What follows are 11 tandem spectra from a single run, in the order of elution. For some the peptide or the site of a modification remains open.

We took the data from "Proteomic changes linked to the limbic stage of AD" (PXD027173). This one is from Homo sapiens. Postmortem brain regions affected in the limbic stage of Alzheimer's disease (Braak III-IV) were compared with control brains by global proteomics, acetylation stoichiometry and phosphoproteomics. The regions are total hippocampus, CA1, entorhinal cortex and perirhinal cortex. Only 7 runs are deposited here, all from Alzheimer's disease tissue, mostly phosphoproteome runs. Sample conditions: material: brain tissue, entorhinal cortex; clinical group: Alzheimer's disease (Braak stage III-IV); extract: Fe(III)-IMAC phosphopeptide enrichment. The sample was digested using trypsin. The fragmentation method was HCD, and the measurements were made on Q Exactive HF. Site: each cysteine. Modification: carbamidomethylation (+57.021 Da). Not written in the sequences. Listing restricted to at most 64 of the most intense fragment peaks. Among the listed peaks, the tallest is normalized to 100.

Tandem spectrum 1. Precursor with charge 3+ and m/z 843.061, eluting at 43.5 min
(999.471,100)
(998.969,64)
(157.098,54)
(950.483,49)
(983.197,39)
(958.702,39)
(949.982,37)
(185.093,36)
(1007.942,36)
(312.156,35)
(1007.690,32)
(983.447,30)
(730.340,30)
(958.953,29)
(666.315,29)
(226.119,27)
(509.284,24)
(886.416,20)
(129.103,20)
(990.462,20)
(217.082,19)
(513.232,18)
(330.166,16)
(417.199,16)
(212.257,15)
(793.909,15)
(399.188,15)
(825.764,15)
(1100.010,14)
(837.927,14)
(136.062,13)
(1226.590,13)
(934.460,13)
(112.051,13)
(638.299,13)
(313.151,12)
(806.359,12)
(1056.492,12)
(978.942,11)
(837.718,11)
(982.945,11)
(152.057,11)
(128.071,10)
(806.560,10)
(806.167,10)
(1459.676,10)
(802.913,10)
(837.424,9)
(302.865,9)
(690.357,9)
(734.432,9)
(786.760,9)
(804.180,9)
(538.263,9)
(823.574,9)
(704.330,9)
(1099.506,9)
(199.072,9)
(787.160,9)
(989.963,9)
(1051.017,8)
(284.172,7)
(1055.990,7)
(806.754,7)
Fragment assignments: 284.172: y2, 509.284: y4, 734.432: y6, 638.299: y10++, 1459.676: y12, 730.340: y12++, 886.416: y15++, 998.969: y17++, 1055.990: y18++, 1099.506: y19++, 217.082: b2, 330.166: b3, 417.199: b4, 129.103: y1-H2O, 793.909: y14-H3PO4++, 837.424: y15-H3PO4++, 949.982: y17-H3PO4++, 989.963: y17-H2O++, 990.462: y17-NH3++, 199.072: b2-H2O, 312.156: b3-H2O, 399.188: b4-H2O, 513.232: b5-H2O, 313.151: int(PQS), 538.263: int(PQSPQ), 837.927: y15-H3PO4++ 13C, 950.483: y17-H3PO4++ 13C, 999.471: y17++ 13C, 1056.492: y18++ 13C, 1100.010: y19++ 13C
Interpretation: DTLSNPQSPQPSPYNS(+79.97)PKPQHK
Chance of being right: 95%

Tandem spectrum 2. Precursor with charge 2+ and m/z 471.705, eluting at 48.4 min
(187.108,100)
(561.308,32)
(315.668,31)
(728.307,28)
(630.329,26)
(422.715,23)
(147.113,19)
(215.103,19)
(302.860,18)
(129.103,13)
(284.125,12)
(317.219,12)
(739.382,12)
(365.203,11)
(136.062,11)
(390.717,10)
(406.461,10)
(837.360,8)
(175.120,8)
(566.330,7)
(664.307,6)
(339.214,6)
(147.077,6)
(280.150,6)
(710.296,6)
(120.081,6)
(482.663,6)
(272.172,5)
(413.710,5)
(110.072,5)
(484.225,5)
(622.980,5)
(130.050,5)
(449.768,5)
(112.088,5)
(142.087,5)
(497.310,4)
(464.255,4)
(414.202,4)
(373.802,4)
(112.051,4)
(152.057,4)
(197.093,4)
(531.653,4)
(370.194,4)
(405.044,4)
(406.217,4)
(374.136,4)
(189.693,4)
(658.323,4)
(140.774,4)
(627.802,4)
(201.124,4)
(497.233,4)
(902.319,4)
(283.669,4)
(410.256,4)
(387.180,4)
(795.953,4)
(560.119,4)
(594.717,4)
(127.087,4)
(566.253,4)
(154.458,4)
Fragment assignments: 147.113: y1, 317.219: y3, 464.255: y4, 561.308: y5, 728.307: y6, 215.103: b2, 129.103: y1-H2O, 497.310: y5-CH4SO, 630.329: y6-H3PO4, 664.307: y6-CH4SO, 710.296: y6-H2O, 315.668: y6-H3PO4++, 365.203: y7-H3PO4++, 197.093: b2-H2O, 284.125: b3-H3PO4, 187.108: a2, 422.715: precursor-H3PO4++
Interpretation: DVS(+79.97)PM(+15.99)GLK
Chance of being right: 99%

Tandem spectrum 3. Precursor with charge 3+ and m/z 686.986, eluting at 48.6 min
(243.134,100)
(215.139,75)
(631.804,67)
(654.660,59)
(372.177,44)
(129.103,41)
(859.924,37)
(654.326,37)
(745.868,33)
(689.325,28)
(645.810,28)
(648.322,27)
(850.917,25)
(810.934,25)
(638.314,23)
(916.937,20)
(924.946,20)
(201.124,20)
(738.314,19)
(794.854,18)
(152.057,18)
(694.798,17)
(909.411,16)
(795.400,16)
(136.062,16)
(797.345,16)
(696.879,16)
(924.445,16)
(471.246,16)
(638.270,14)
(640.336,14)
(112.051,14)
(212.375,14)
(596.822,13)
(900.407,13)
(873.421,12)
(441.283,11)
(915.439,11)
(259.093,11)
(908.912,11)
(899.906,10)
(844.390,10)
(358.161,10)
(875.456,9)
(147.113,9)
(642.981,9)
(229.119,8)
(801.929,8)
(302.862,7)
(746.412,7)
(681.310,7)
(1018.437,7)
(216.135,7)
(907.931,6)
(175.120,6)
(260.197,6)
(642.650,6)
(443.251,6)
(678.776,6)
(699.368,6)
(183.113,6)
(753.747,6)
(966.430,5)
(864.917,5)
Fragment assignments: 147.113: y1, 1018.437: y8, 694.798: y12++, 738.314: y13++, 794.854: y14++, 844.390: y15++, 908.912: y16++, 243.134: b2, 372.177: b3, 471.246: b4, 129.103: y1-H2O, 441.283: y4-H3PO4, 645.810: y12-H3PO4++, 689.325: y13-H3PO4++, 745.868: y14-H3PO4++, 795.400: y15-H3PO4++, 859.924: y16-H3PO4++, 899.906: y16-H2O++, 924.445: y17-H3PO4++, 907.931: b17-H3PO4++, 215.139: a2, 443.251: a4, 654.326: precursor-H3PO4+++, 681.310: precursor-NH3+++, 183.113: int(LS-H2O), 201.124: int(LS), 216.135: int(SK), 229.119: int(EV), 259.093: int(EE), 358.161: int(EEV), 654.660: precursor-H3PO4+++ 13C, 900.407: y16-H2O++ 13C, 909.411: y16++ 13C, 924.946: y17-H3PO4++ 13C
Interpretation: IEEVLSPEGSPSKS(+79.97)PS(+79.97)KK
Chance of being right: 75%
Competing matches: IEEVLSPEGSPS(+79.97)KS(+79.97)PSKK (prob. 15%); IEEVLSPEGSPS(+79.97)KSPS(+79.97)KK (prob. 10%)
The doubt is over which residue is modified.

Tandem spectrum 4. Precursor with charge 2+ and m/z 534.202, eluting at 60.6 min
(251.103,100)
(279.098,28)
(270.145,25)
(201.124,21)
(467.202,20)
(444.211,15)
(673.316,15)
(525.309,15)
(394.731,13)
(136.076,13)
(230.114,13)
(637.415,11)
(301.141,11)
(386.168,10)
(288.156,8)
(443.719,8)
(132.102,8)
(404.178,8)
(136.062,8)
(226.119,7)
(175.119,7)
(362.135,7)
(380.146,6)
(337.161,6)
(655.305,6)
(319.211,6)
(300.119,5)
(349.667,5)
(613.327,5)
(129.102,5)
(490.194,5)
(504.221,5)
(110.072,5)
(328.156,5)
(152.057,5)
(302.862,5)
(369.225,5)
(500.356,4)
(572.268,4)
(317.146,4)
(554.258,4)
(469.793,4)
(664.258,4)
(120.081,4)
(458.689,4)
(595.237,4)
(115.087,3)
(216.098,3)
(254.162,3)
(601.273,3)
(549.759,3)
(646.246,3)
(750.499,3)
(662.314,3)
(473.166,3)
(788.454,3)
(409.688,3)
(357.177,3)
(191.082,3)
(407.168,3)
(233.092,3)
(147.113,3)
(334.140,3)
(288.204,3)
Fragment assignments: 132.102: y1, 473.166: y4, 279.098: b2, 380.146: b3, 595.237: b5, 201.124: y2-H3PO4, 288.156: y3-H3PO4, 362.135: b3-H2O, 490.194: b4-H2O, 664.258: b6-H2O, 251.103: a2, 317.146: int(TQS), 404.178: int(TQSS), 136.076: Imm-Y
Interpretation: DYTQSSSS(+79.97)L
Chance of being right: 50%
Competing matches: DYTQSSS(+79.97)SL (prob. 35%); DYTQSS(+79.97)SSL (prob. 15%)
The doubt is over which residue is modified.

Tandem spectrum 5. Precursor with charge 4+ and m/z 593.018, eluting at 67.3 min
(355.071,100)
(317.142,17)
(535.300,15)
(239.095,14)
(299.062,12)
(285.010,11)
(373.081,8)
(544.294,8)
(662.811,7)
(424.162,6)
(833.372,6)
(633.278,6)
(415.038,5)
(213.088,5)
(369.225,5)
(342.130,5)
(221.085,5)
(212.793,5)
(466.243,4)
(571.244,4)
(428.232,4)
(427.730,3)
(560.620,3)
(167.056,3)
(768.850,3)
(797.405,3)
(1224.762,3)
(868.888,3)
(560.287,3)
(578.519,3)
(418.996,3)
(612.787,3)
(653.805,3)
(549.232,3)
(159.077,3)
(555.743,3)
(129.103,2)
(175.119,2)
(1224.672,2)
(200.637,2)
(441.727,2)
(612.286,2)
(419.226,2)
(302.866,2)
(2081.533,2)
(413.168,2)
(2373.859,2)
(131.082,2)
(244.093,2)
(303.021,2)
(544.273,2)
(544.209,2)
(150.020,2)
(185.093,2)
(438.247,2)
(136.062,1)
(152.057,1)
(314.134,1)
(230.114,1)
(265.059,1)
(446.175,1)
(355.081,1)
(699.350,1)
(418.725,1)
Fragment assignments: 175.119: y1, 369.225: y3, 633.278: y5, 317.142: y5++, 555.743: b9++, 612.286: b10++, 662.811: b11++, 768.850: b13++, 833.372: b14++, 868.888: b15++, 438.247: y4-H3PO4, 535.300: y5-H3PO4, 653.805: b11-H2O++, 314.134: int(TPD), 342.130: int(PDE), 413.168: int(PDEA), 612.787: b10++ 13C
Interpretation: KDEHMGHQFLTPDEAPS(+79.97)PPR
Chance of being right: 90%

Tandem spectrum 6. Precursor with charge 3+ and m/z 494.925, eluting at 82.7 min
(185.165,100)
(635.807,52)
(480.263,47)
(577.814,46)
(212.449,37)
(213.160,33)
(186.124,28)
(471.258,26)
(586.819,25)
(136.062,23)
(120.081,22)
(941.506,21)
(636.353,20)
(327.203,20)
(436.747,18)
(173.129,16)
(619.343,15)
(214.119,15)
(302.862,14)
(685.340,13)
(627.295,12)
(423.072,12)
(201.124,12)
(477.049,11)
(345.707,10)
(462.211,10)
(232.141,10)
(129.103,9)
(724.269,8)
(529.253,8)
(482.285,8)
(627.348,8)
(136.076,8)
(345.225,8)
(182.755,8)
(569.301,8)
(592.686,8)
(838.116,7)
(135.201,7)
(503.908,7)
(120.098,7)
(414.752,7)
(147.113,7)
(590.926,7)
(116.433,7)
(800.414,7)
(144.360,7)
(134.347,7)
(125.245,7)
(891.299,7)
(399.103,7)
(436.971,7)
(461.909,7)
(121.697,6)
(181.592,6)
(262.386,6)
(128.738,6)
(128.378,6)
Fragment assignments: 232.141: y2, 345.225: y3, 482.285: y4, 619.343: y5, 529.253: y9++, 635.807: y11++, 685.340: y12++, 213.160: b2, 327.203: b3, 436.747: y8-H3PO4++, 480.263: y9-H3PO4++, 586.819: y11-H3PO4++, 627.295: y11-NH3++, 636.353: y12-H3PO4++, 185.165: a2, 186.124: int(VN-CO), 214.119: int(VN)
Interpretation: IVNVSS(+79.97)LAHHLGR
Chance of being right: 95%

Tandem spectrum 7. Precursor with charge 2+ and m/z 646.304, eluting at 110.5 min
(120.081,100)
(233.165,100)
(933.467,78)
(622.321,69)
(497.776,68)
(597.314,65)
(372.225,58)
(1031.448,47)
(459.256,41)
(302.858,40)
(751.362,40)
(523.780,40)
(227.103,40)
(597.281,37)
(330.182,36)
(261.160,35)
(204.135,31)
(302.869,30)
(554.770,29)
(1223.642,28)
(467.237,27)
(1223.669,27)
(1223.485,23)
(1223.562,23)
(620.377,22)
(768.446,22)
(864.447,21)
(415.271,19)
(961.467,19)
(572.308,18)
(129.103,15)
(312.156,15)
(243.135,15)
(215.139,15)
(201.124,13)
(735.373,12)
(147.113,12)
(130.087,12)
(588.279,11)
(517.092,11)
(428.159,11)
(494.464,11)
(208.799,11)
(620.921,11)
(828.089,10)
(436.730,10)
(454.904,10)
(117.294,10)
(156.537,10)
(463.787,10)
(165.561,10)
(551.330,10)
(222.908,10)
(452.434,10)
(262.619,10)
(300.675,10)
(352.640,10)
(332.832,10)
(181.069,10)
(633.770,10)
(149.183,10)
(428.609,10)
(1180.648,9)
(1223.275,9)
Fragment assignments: 147.113: y1, 204.135: y2, 372.225: y4, 459.256: y5, 622.321: y6, 751.362: y7, 864.447: y8, 1031.448: y9, 261.160: b2, 428.159: b3, 129.103: y1-H2O, 130.087: y1-NH3, 933.467: y9-H3PO4, 467.237: y9-H3PO4++, 523.780: y10-H3PO4++, 330.182: b3-H3PO4, 572.308: b5-H3PO4, 735.373: b6-H3PO4, 233.165: a2, 597.314: precursor-H3PO4++, 215.139: int(LE-CO), 243.135: int(LE), 120.081: Imm-F
Interpretation: FLS(+79.97)LEYSPAGK
Chance of being right: 99%

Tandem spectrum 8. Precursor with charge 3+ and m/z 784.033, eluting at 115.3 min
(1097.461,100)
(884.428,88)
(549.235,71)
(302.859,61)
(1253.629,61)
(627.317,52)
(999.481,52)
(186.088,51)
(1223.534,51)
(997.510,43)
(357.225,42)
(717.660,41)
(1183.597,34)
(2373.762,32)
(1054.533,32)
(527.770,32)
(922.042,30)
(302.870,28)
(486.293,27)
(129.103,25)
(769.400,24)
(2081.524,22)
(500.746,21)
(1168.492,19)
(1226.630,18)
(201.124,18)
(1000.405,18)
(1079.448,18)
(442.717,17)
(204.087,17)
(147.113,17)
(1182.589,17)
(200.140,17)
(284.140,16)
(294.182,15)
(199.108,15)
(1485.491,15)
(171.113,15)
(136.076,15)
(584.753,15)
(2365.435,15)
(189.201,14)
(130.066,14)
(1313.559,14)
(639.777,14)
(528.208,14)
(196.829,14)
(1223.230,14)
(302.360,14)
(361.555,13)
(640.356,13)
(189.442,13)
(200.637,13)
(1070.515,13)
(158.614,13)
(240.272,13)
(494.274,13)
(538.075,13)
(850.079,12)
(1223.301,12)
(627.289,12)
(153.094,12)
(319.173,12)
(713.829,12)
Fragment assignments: 147.113: y1, 486.293: y4, 1000.405: y8, 1097.461: y9, 549.235: y9++, 1168.492: y10, 584.753: y10++, 357.225: b3, 640.356: b5, 769.400: b6, 884.428: b7, 442.717: b7++, 997.510: b8, 1054.533: b9, 527.770: b9++, 1182.589: b10, 1253.629: b11, 627.317: b11++, 129.103: y1-H2O, 999.481: y9-H3PO4, 1079.448: y9-H2O, 1070.515: y10-H3PO4, 639.777: y11-H2O++, 171.113: int(LG), 186.088: int(GQ), 199.108: int(PT), 201.124: int(LS), 284.140: int(PW), 528.208: int(PWED)
Interpretation: RLSPWEDLGQAPTMDS(+79.97)PLEK
Chance of being right: 99%

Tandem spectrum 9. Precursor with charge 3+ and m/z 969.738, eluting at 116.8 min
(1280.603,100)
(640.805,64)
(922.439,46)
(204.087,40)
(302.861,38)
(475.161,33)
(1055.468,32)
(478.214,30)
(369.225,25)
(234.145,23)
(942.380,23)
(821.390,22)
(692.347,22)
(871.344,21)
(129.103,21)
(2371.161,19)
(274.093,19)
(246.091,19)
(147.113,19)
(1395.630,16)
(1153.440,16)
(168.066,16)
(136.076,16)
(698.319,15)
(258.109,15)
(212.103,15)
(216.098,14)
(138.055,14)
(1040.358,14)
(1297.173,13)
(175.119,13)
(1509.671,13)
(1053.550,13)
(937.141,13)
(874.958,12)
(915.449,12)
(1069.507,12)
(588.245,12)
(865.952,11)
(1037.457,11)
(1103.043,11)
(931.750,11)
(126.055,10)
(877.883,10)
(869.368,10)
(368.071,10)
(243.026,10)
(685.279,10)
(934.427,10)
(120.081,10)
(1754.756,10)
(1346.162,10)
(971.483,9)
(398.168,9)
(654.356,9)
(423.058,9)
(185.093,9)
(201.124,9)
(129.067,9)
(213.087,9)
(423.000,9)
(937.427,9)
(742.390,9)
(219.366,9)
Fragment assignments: 147.113: y1, 234.145: y2, 478.214: y4, 692.347: y6, 821.390: y7, 922.439: y8, 1069.507: y9, 1280.603: y11, 640.805: y11++, 1395.630: y12, 698.319: y12++, 1509.671: y13, 1754.756: y15, 877.883: y15++, 934.427: y16++, 129.067: b2, 258.109: b3, 1040.358: b11, 1153.440: b12, 129.103: y1-H2O, 869.368: y15-NH3++, 398.168: b5-H2O, 685.279: b8-H3PO4, 871.344: b10-H3PO4, 942.380: b11-H3PO4, 1055.468: b12-H3PO4, 185.093: int(DP-CO), 212.103: int(PN), 213.087: int(DP), 246.091: int(MN), 475.161: int(MNND), 120.081: Imm-F
Interpretation: GAESAES(+79.97)ADAAIMNNDPNFTETIDESK
Chance of being right: 50%
Competing matches: GAES(+79.97)AESADAAIMNNDPNFTETIDESK (prob. 45%)
The doubt is over which residue is modified.

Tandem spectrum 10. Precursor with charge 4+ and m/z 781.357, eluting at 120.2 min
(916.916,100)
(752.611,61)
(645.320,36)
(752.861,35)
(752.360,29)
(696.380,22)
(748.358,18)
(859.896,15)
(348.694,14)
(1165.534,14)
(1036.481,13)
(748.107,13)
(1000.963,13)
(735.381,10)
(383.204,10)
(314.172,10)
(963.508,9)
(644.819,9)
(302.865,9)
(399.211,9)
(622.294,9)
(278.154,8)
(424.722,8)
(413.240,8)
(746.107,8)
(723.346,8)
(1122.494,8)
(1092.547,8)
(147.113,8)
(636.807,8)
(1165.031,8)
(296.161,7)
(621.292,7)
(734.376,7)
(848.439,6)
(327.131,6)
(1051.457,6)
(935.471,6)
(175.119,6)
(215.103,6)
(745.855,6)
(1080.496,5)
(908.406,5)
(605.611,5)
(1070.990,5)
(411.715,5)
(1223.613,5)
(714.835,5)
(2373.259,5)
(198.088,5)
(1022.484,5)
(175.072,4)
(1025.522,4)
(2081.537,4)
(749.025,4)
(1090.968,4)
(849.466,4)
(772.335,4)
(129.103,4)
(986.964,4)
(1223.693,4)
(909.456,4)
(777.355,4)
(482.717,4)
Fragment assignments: 175.119: y1, 399.211: y3, 696.380: y6, 348.694: y6++, 482.717: y8++, 1051.457: y9, 1122.494: y10, 1223.613: b12, 383.204: y7-H3PO4++
Interpretation: ATVVVEATEPEPSGS(+79.97)IANPAASTS(+79.97)PSLSHR
Chance of being right: 30%
Competing matches: AT(+79.97)VVVEATEPEPSGSIANPAASTS(+79.97)PSLSHR (prob. 25%); ATVVVEATEPEPS(+79.97)GSIANPAASTS(+79.97)PSLSHR (prob. 20%); ATVVVEAT(+79.97)EPEPSGSIANPAASTS(+79.97)PSLSHR (prob. 10%)
The doubt is over which residue is modified.

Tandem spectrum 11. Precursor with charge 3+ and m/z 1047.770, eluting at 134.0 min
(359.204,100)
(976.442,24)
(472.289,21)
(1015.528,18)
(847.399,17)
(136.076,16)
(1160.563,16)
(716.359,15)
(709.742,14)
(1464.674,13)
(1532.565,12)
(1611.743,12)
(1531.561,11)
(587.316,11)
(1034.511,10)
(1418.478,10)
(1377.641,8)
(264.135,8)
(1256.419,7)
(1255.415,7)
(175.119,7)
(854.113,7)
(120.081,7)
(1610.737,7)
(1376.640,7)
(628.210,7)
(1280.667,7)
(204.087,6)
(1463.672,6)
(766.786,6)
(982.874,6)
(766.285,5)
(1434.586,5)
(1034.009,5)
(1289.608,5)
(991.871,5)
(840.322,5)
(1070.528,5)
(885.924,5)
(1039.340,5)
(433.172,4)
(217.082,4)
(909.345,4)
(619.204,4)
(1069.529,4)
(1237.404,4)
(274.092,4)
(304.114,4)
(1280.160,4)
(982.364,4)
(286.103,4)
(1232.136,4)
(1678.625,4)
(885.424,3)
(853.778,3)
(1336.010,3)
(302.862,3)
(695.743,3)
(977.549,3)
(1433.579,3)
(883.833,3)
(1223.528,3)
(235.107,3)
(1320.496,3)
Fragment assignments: 175.119: y1, 359.204: y3, 472.289: y4, 587.316: y5, 716.359: y6, 847.399: y7, 976.442: y8, 1160.563: y10, 1289.608: y11, 1376.640: y12, 1463.672: y13, 1610.737: y14, 217.082: b2, 304.114: b3, 1039.340: b9, 1255.415: b11, 628.210: b11++, 1418.478: b12, 709.742: b12++, 1531.561: b13, 766.285: b13++, 1678.625: b14, 286.103: b3-H2O, 1237.404: b11-H2O, 619.204: b11-H2O++, 1320.496: b12-H3PO4, 1433.579: b13-H3PO4, 982.364: b17-H2O++, 235.107: int(FS), 120.081: Imm-F, 136.076: Imm-Y, 766.786: b13++ 13C, 982.874: b17-H2O++ 13C, 1256.419: b11 13C, 1377.641: y12 13C, 1434.586: b13-H3PO4 13C, 1532.565: b13 13C, 1611.743: y14 13C
Interpretation: TDSTHS(+79.97)SNESEYIFSSEIAEMEDIPSR
Chance of being right: 45%
Competing matches: TDSTHSS(+79.97)NESEYIFSSEIAEMEDIPSR (prob. 30%); TDST(+79.97)HSSNESEYIFSSEIAEMEDIPSR (prob. 15%); TDS(+79.97)THSSNESEYIFSSEIAEMEDIPSR (prob. 5%)
The doubt is over which residue is modified.